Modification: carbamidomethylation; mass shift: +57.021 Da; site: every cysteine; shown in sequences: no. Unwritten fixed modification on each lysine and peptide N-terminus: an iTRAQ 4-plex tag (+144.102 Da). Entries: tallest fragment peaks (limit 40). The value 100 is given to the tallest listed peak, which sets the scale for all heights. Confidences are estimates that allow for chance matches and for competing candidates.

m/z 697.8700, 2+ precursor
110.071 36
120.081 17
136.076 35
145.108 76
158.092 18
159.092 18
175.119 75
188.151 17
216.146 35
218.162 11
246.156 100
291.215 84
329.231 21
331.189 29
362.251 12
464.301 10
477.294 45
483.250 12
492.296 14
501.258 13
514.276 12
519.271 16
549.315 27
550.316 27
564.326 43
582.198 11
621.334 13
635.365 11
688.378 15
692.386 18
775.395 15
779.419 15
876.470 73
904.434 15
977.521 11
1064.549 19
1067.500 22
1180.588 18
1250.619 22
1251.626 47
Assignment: WSTPSGASWK
Assignment confidence: 99%
Other candidates: none close
Explained intensity: 42% | Bonds covered: 9 of 9 | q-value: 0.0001 | Protein's organism: Mus musculus | Order not fixed by the main ion series: none
Fragment annotation: 291.215 = y1; 145.108 = cleaved tag; 876.470 = y7; 477.294 = y2; 564.326 = y3; 331.189 = b1; 1064.549 = y9; 159.092 = imm(W); 692.386 = y5; 519.271 = b3; 779.419 = y6; 501.258 = b3-18; 977.521 = y8; 635.365 = y4

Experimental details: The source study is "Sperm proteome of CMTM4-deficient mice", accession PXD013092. Organism(s): Mus musculus. Sample details: material: sperm; itraq mix: Cmtm4 knockout and wild type. Digestion was done with trypsin. The measurements were made on Q Exactive.